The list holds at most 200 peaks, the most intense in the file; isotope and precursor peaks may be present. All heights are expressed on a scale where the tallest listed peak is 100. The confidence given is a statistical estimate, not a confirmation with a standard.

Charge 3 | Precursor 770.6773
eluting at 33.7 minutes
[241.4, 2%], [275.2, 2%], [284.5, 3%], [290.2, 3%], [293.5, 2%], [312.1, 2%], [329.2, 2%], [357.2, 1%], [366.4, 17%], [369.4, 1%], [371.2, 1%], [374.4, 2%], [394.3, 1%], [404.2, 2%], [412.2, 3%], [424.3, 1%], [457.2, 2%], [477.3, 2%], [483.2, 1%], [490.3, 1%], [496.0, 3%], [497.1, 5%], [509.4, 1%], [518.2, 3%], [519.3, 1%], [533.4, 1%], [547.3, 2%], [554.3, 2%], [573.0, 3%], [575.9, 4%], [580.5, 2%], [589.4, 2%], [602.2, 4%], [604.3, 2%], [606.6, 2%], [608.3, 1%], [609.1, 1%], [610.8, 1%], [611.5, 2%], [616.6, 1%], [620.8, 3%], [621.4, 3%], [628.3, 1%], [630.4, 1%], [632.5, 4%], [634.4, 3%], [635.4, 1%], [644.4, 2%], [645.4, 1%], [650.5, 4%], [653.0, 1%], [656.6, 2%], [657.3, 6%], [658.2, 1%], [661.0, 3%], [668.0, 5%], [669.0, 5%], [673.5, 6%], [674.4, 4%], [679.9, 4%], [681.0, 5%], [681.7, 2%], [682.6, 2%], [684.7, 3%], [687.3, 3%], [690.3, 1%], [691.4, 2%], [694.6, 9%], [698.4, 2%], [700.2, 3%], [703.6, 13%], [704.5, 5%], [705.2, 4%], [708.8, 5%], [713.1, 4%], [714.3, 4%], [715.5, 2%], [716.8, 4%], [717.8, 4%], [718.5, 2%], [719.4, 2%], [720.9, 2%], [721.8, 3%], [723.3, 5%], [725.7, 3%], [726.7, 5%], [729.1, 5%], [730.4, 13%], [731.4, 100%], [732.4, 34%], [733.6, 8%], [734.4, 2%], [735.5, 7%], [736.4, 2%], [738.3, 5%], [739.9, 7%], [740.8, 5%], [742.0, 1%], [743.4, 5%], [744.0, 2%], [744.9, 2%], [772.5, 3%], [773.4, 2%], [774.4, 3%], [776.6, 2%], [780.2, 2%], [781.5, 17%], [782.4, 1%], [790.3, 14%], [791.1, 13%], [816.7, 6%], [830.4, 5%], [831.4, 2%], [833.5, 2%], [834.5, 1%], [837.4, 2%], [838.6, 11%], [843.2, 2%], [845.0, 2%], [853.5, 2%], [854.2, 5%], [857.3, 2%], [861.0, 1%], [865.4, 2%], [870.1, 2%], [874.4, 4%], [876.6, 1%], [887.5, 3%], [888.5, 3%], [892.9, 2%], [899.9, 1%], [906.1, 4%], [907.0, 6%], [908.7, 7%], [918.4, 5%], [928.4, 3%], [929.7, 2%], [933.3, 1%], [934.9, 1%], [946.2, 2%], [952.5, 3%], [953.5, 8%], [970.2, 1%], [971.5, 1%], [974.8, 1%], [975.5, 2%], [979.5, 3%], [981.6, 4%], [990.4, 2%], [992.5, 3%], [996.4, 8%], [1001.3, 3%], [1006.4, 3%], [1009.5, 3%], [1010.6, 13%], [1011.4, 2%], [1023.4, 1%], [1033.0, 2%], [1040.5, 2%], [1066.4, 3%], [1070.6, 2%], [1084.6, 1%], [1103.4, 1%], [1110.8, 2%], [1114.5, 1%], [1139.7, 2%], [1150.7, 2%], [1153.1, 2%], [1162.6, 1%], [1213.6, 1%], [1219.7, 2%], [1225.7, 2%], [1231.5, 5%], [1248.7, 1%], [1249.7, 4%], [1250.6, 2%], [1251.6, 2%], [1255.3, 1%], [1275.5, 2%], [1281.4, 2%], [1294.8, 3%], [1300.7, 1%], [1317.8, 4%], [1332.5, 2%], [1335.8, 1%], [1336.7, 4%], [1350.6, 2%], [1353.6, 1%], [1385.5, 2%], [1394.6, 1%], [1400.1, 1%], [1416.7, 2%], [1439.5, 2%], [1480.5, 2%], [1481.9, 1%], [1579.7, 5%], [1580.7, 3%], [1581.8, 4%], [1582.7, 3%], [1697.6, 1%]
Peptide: KYTYNYEAESSSGVPGTADS(+27.99)R
Certainty: high
Molecular formula: C98H144N26O39 | Calculated mass: 2309.0084 Da | Error: +0.7 ppm | Cleavages seen: 9 of 20 | Protein match: Apolipoprotein B-100 (APOB, P04114) | Taxon: Homo sapiens
Identified fragments: 290.2 is y2 | 366.4 is y7^2 | 703.6 is b12-18^2 | 730.4 is y15-18^2 | 731.4 is y7 | 732.4 is y7+i | 781.5 is b14-18^2 | 790.3 is b14^2 | 830.4 is y8 | 831.4 is y8+i | 833.5 is b6 | 834.5 is b6+i | 838.6 is b15^2 | 887.5 is y9 | 953.5 is b18^2 | 1249.7 is b10 | 1250.6 is b10+i | 1336.7 is b11 | 1579.7 is b14 | 1580.7 is b14+i

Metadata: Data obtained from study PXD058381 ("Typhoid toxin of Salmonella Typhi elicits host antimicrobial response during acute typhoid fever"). The sample comes from Homo sapiens. Experimental condition: material: blood plasma, immunodepleted of 14 abundant proteins. Digest: trypsin. How were the spectra acquired? On LTQ Orbitrap Elite, using CID. Expect fragment mass errors of up to 0.5 m/z.